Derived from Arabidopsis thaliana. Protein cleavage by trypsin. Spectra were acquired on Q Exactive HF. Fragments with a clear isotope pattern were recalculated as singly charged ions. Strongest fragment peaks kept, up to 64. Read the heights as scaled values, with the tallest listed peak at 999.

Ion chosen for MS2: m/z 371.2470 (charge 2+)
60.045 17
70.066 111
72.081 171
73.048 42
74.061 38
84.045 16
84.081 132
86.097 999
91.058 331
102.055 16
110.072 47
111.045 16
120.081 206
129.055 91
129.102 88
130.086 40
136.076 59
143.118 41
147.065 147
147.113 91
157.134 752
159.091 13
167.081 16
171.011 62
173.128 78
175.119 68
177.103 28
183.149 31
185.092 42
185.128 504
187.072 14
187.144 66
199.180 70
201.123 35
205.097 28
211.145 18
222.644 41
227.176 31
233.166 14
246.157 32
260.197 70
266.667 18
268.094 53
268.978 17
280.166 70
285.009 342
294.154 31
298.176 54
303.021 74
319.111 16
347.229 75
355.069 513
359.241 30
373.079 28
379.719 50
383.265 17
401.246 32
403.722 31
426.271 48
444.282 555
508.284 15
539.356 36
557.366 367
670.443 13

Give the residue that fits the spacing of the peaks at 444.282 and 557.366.
A residue mass of 113.084, that of leucine or isoleucine (L/I), matches the observed gap of 113.084.

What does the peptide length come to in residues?
7 residues.

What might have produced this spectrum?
{"ALLPSLK": "very high"}

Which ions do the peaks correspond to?
  86.097 immonium L/I
  157.134 a2
  444.282 y4
  185.128 b2
  557.366 y5
  84.081 immonium K-NH3
  70.066 immonium P
  147.113 y1
  129.102 y1-H2O
  173.128 internal SL-CO
  347.229 y3
  260.197 y2
  199.180 internal LL-CO
  280.166 internal LPS-H2O
  298.176 internal LPS
  426.271 y4-H2O
  185.092 internal PS
  222.644 y4(2+)
  130.086 y1-NH3
  539.356 y5-H2O
  201.123 internal SL
  227.176 internal LL
  183.149 internal LP-CO
  211.145 internal LP
  60.045 immonium S
  167.081 internal PS-H2O